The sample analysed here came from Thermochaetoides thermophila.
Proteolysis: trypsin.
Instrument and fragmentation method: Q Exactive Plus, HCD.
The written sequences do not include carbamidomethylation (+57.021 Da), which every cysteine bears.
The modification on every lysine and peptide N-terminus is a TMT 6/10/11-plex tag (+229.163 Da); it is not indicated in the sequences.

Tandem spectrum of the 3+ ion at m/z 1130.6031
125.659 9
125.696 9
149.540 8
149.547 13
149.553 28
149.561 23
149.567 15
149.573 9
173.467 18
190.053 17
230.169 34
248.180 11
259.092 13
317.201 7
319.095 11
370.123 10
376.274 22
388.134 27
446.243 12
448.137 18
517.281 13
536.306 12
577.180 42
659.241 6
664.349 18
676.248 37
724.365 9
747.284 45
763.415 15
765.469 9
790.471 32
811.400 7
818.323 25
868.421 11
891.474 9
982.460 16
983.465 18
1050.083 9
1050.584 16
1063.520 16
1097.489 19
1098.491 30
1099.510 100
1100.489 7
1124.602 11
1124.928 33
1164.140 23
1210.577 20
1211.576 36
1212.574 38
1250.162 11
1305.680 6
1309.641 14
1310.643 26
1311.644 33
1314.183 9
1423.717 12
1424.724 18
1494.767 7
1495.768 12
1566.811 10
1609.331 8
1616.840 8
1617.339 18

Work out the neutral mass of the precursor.
3388.787 Da, from (m/z − 1.00728) × 3.

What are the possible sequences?
#1 SEAFVQGDVETGFVDKWRDELFK (confident)

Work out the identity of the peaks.
230.169 [tag ion]; 317.201 [b1]; 376.274 [y1]; 446.243 [b2]; 517.281 [b3]; 664.349 [b4]; 763.415 [b5]; 765.469 [y4]; 790.471 [y8++]; 891.474 [b6]; 1050.083 [y13++]; 1050.584 [y13++ M+1]; 1063.520 [b8]; 1124.602 [precursor-H2O+++]; 1124.928 [precursor-NH3+++]; 1164.140 [y15++]; 1250.162 [y17++]; 1305.680 [y18-NH3++]; 1314.183 [y18++]

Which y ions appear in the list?
y1, y4, y8, y13, y15, y17 and y18.